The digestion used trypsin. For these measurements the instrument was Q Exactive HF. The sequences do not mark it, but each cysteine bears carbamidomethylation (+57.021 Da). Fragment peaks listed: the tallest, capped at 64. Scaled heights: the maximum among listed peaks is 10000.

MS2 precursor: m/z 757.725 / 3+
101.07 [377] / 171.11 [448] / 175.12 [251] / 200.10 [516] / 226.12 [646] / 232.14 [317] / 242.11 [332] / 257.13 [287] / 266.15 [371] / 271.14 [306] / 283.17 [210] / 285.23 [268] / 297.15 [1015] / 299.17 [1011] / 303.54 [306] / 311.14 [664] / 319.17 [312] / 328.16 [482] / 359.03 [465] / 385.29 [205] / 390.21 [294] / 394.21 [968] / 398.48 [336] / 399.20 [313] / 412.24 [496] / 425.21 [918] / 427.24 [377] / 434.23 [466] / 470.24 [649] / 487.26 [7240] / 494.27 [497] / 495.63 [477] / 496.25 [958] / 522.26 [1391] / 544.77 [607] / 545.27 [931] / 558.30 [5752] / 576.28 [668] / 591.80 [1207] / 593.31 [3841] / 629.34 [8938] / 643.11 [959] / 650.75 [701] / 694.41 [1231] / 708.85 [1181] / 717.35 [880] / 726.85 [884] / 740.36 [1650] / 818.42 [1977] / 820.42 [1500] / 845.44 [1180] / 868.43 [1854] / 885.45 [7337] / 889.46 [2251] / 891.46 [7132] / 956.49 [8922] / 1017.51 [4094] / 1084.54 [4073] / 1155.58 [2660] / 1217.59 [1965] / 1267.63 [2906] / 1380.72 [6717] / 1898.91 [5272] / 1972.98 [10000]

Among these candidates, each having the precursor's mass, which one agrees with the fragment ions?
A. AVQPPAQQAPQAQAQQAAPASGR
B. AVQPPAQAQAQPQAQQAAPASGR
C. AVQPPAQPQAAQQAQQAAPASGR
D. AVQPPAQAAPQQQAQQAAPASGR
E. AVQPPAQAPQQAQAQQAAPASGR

Chosen: A (AVQPPAQQAPQAQAQQAAPASGR). The b and y ion matches total 17 for A, 15 for B, 13 for C, 13 for D and 14 for E.

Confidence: 0.99
Explained peaks: 175.12 (y1); 232.14 (y2); 319.17 (y3); 390.21 (y4); 487.26 (y5); 558.30 (y6); 629.34 (y7); 885.45 (y9); 956.49 (y10); 1084.54 (y11); 1155.58 (y12); 1380.72 (y14); 1972.98 (y20); 171.11 (b2); 299.17 (b3); 820.42 (b8); 891.46 (b9); 470.24 (y5-NH3); 271.14 (y6-NH3²⁺); 740.36 (y8-NH3); 868.43 (y9-NH3); 434.23 (y9-H2O²⁺); 200.10 (internal-AQ); 226.12 (internal-QP); 257.13 (internal-QQ); 266.15 (internal-PPA); 297.15 (internal-PAQ); 328.16 (internal-AQQ); 394.21 (internal-QPPA); 399.20 (internal-AQQA); 425.21 (internal-PAQQ); 496.25 (internal-PAQQA); 522.26 (internal-PPAQQ); 593.31 (internal-PPAQQA); 101.07 (imm. Q)